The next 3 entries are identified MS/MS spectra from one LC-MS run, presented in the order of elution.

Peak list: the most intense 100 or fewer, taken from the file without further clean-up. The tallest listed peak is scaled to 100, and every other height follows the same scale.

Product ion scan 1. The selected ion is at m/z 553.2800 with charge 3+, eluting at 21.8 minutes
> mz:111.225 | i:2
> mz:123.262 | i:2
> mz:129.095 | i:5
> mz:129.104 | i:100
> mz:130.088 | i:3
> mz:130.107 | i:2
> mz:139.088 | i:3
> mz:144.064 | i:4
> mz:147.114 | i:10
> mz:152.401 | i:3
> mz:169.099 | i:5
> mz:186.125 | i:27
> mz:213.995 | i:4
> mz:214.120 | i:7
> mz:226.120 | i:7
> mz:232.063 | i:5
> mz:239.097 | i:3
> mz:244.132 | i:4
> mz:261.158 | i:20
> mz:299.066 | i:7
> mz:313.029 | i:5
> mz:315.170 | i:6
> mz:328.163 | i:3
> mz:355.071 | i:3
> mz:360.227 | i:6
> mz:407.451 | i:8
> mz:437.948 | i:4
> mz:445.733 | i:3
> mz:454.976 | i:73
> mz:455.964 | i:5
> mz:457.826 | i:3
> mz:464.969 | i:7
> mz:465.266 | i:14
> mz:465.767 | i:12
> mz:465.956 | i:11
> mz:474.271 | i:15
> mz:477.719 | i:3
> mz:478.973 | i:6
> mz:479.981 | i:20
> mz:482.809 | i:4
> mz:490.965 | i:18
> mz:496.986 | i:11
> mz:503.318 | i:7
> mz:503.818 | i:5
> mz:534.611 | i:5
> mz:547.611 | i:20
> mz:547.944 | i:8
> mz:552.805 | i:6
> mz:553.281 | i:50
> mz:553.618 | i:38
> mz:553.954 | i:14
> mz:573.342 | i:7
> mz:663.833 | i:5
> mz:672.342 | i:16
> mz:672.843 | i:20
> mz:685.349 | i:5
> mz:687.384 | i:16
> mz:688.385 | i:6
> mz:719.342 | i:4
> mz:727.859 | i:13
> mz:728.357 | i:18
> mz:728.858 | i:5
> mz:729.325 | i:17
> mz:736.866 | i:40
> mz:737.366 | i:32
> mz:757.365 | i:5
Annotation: 129.104 is y1-H2O, 553.281 is prec+++, 736.866 is y13++, 553.618 is prec+++ iso1, 737.366 is y13++ iso1, 186.125 is b2, 261.158 is y2, 672.843 is y12++ iso1, 547.611 is prec-NH3+++, 728.357 is y13-NH3++, 729.325 is b7, 687.384 is y6, 672.342 is y12++, 474.271 is y4, 553.954 is prec+++ iso2, 465.266 is y8++, 727.859 is y13-H2O++, 465.767 is y8++ iso1, 147.114 is y1, 547.944 is prec-NH3+++ iso1, 573.342 is y5, 214.120 is int. NV, 315.170 is b3, 360.227 is y3, 688.385 is y6 iso1, 728.858 is y13-NH3++ iso1, 663.833 is y12-NH3++, 169.099 is b2-NH3, 244.132 is y2-NH3, 130.088 is y1-NH3, 328.163 is int. NVN, 477.719 is b9-NH3++, 130.107 is y1-H2O iso1
Possible identities:
1) GKEGNQDNKNVNVNK (90%)
Matched intensity: 68%; Order not fixed by the main ion series: G1-K2, G4-D7, N8-K9

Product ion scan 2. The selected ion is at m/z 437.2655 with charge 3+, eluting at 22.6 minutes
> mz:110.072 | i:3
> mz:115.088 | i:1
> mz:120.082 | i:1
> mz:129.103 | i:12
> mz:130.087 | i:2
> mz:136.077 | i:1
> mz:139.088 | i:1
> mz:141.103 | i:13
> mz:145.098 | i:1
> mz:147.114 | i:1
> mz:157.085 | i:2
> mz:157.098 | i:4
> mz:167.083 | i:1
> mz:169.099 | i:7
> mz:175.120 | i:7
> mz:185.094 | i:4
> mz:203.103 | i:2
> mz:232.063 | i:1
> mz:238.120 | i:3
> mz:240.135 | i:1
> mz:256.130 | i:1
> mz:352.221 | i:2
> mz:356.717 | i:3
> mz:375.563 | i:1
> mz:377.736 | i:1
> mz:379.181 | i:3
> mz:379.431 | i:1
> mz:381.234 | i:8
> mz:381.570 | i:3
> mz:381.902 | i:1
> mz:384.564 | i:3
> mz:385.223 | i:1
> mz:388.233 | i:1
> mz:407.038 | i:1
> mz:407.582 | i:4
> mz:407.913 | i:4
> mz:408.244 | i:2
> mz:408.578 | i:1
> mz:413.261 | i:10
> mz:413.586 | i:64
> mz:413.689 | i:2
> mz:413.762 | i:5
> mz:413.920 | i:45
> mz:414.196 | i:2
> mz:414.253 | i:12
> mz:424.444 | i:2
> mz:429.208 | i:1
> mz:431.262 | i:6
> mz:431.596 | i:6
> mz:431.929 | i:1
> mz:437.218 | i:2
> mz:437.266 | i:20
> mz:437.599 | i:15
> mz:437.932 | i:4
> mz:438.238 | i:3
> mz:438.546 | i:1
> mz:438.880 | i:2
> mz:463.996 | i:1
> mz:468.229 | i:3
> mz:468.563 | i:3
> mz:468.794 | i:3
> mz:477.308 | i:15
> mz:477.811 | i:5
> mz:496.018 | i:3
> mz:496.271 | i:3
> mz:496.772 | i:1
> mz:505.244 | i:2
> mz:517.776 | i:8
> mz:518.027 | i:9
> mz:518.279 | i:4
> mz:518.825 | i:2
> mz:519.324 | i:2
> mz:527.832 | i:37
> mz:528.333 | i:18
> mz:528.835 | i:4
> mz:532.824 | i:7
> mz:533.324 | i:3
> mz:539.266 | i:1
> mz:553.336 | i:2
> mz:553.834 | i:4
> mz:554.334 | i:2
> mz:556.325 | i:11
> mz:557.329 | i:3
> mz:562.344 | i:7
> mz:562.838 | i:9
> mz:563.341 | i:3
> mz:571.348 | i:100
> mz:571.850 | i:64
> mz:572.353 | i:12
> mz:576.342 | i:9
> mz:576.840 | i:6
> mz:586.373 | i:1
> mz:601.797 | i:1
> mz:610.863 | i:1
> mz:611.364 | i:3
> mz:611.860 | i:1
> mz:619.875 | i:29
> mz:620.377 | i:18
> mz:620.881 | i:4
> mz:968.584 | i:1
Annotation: 571.348 is y11++, 413.586 is y12+++, 571.850 is y11++ iso1, 413.920 is y12+++ iso1, 527.832 is y10++, 619.875 is y12++, 437.266 is prec+++, 528.333 is y10++ iso1, 620.377 is y12++ iso1, 477.308 is y9++, 437.599 is prec+++ iso1, 141.103 is a2, 572.353 is y11++ iso2, 414.253 is y12+++ iso2, 556.325 is y6, 413.261 is y8++, 562.838 is y11-NH3++, 381.234 is y11+++, 169.099 is b2, 562.344 is y11-H2O++, 175.120 is y1, 532.824 is b11++, 431.596 is prec-H2O+++ iso1, 431.262 is prec-H2O+++, 413.762 is y8++ iso1, 477.811 is y9++ iso1, 620.881 is y12++ iso2, 185.094 is int. PS, 157.098 is int. PS-CO, 437.932 is prec+++ iso2, 528.835 is y10++ iso2, 381.570 is y11+++ iso1, 238.120 is b3-H2O, 533.324 is b11++ iso1, 611.364 is y12-NH3++, 563.341 is y11-NH3++ iso1, 557.329 is y6 iso1, 356.717 is y7++, 468.794 is y9-NH3++, 519.324 is y10-NH3++, 518.825 is y10-H2O++, 352.221 is y10+++, 431.929 is prec-H2O+++ iso2, 167.083 is int. PS-H2O, 611.860 is y12-NH3++ iso1, 388.233 is y4, 256.130 is b3, 377.736 is b7++, 381.902 is y11+++ iso2, 240.135 is int. PAA
Possible identities:
1) APSTKLRPAAAAR (99%)
Matched intensity: 82%; Order not fixed by the main ion series: P8-A9

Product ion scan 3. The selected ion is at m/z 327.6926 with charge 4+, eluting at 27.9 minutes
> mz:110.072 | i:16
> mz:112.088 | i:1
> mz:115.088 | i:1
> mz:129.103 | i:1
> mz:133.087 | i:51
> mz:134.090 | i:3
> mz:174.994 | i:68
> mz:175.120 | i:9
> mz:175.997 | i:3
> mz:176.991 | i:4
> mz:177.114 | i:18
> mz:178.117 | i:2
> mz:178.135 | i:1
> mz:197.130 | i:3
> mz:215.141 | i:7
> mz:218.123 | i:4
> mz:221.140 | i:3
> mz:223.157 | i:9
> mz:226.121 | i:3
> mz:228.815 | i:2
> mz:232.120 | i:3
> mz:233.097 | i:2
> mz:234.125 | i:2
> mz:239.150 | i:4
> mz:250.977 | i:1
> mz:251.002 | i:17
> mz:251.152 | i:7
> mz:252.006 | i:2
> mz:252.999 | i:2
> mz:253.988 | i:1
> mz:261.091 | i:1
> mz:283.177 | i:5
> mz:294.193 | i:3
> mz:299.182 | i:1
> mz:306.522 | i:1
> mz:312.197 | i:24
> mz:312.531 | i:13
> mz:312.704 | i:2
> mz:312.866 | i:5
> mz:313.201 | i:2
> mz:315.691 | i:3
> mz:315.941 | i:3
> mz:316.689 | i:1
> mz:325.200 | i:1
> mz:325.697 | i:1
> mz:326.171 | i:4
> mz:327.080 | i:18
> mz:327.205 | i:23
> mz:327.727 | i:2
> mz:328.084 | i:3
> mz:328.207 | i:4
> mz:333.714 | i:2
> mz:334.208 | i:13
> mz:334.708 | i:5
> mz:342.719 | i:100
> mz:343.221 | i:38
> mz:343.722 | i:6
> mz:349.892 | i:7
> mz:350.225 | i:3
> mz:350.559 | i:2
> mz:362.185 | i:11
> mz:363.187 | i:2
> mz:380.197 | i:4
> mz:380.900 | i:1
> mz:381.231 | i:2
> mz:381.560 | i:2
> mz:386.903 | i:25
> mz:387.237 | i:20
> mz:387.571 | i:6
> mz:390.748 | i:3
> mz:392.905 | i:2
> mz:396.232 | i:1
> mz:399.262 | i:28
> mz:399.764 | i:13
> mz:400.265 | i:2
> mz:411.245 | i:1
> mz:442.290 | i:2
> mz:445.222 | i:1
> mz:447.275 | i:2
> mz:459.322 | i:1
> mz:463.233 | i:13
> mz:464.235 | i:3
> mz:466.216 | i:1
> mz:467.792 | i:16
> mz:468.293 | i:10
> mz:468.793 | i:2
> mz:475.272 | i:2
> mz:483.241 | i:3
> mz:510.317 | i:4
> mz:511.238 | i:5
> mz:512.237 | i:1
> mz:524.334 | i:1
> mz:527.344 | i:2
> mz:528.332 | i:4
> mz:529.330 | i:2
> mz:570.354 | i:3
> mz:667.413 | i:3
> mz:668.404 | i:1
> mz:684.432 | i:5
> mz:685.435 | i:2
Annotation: 342.719 is y5++, 343.221 is y5++ iso1, 399.262 is y6++, 312.197 is y7+++, 110.072 is immonium H, 467.792 is y7++, 312.531 is y7+++ iso1, 334.208 is y5-NH3++, 399.764 is y6++ iso1, 362.185 is int. ELH-H2O, 468.293 is y7++ iso1, 175.120 is y1, 223.157 is int. LH-CO, 251.152 is int. LH, 349.892 is y8+++, 343.722 is y5++ iso2, 511.238 is b4, 684.432 is y5, 334.708 is y5-NH3++ iso1, 312.866 is y7+++ iso2, 380.197 is int. ELH, 510.317 is int. PQKR, 570.354 is y4-NH3, 483.241 is a4, 390.748 is y6-NH3++, 350.225 is y8+++ iso1, 226.121 is int. PQ, 294.193 is y4++, 400.265 is y6++ iso2, 468.793 is y7++ iso2, 442.290 is y3-NH3, 228.815 is y5+++, 392.905 is y9+++, 313.201 is y7+++ iso3, 685.435 is y5 iso1, 233.097 is a2, 363.187 is int. ELH-H2O iso1, 350.559 is y8+++ iso2, 112.088 is immonium R-NH3, 524.334 is y8++, 261.091 is b2, 512.237 is b4 iso1, 459.322 is y3
Possible identities:
1) MELHIPQKRR (99%)
Matched intensity: 52%; Order not fixed by the main ion series: K8-R9

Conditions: The sample under study is from Homo sapiens. The proteins were cleaved with trypsin. Fragmented by HCD.